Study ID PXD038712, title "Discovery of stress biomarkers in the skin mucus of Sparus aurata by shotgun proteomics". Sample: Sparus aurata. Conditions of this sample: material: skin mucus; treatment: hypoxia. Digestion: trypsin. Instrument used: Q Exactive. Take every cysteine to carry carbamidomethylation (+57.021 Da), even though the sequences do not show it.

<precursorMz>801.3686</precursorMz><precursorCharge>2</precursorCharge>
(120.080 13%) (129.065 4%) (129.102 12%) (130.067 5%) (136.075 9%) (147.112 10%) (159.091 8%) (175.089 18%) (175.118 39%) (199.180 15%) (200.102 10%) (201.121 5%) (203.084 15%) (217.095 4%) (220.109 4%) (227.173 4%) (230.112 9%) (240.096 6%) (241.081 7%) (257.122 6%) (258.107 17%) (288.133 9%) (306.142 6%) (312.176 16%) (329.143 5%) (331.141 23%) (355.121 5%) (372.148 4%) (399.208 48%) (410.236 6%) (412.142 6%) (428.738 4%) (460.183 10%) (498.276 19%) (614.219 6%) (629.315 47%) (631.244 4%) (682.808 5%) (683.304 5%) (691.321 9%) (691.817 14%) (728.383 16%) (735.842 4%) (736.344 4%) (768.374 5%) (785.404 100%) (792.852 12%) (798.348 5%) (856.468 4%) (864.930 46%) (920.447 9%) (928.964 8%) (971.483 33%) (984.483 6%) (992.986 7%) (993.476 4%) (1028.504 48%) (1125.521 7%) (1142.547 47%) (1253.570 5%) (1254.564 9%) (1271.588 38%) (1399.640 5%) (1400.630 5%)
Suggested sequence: MAQENGWGVMVSHR
Conf.: almost certain
Theoretical neutral mass: 1600.7239 Da
Mass error: -0.8 ppm
Bonds covered: 13 of 13
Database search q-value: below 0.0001
From protein: phosphopyruvate hydratase (eno1b, A0A671XLB5)
Position in protein: 415-428
Taxon: Sparus aurata
Neutral mass: 1600.723 Da
Marked peaks:
(120.080 13%)[?] (129.065 4%)[?] (129.102 12%)[?] (130.067 5%)[?] (136.075 9%)[?] (147.112 10%)[?] (159.091 8%)[W immonium] (175.089 18%)[a2] (175.118 39%)[y1] (199.180 15%)[?] (200.102 10%)[internal AQ] (201.121 5%)[?] (203.084 15%)[b2] (217.095 4%)[?] (220.109 4%)[?] (227.173 4%)[?] (230.112 9%)[internal QE-CO] (240.096 6%)[internal QE-H2O] (241.081 7%)[?] (257.122 6%)[?] (258.107 17%)[internal QE] (288.133 9%)[?] (306.142 6%)[?] (312.176 16%)[y2] (329.143 5%)[internal AQE] (331.141 23%)[b3] (355.121 5%)[?] (372.148 4%)[internal QEN] (399.208 48%)[y3] (410.236 6%)[?] (412.142 6%)[?] (428.738 4%)[?] (460.183 10%)[b4] (498.276 19%)[y4] (614.219 6%)[b6-NH3] (629.315 47%)[y5] (631.244 4%)[b6] (682.808 5%)[?] (683.304 5%)[?] (691.321 9%)[y12-H2O^2] (691.817 14%)[y12-NH3^2] (728.383 16%)[y6] (735.842 4%)[y13^2] (736.344 4%)[y13^2 isotope] (768.374 5%)[y7-NH3] (785.404 100%)[y7] (792.852 12%)[precursor-NH3^2] (798.348 5%)[?] (856.468 4%)[?] (864.930 46%)[?] (920.447 9%)[?] (928.964 8%)[?] (971.483 33%)[y8] (984.483 6%)[?] (992.986 7%)[?] (993.476 4%)[?] (1028.504 48%)[y9] (1125.521 7%)[y10-NH3] (1142.547 47%)[y10] (1253.570 5%)[y11-H2O] (1254.564 9%)[y11-NH3] (1271.588 38%)[y11] (1399.640 5%)[y12] (1400.630 5%)[?]